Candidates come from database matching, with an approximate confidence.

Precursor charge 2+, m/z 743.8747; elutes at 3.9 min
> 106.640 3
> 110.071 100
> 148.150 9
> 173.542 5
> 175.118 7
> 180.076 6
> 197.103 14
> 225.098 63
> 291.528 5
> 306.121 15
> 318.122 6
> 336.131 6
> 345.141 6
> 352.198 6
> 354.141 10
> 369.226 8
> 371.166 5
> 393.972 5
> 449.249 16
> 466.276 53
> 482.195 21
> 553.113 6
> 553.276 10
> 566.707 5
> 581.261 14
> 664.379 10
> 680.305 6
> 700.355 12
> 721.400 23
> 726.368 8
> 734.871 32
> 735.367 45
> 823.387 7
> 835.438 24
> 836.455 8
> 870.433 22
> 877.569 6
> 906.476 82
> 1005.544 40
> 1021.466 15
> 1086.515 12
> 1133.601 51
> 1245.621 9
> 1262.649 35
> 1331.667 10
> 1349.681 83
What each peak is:
- 175.118: y1 +R
- 369.226: y3 +PP
- 466.276: y4 +P
- 664.379: y6 +PT
- 721.400: y7 +G
- 835.438: y8 +N
- 906.476: y9 +A
- 1005.544: y10 +V
- 1133.601: y11 +Q
- 1262.649: y12 +E
- 1349.681: y13 +S
- 225.098: b2 +HS
- 354.141: b3 +E
- 482.195: b4 +Q
- 581.261: b5 +V
- 1021.466: b10
- 352.198: y3-NH3
- 449.249: y4-NH3
- 1245.621: y12-NH3
- 1331.667: y13-H2O
- 336.131: b3-H2O
- 197.103: a2
- 734.871: prec-H2O 2+
- 735.367: prec-NH3 2+
- 345.141: internal SEQ
- 110.071: H immonium
Best hit: HSEQVANGPTPPPR
Match probability: 99%
Other candidates: none
Mods: none; Molecular formula: C63H99N21O21; Calculated monoisotopic mass: 1485.7324 Da; Precursor mass error: +1.6 ppm; Explained intensity: 83%; Observed mass: 1485.735 Da; Order not shown by the fragments: P9-T10

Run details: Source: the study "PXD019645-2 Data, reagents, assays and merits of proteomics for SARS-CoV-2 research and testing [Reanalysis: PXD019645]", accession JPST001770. The protease here was trypsin. MS instrument: Orbitrap Fusion Lumos.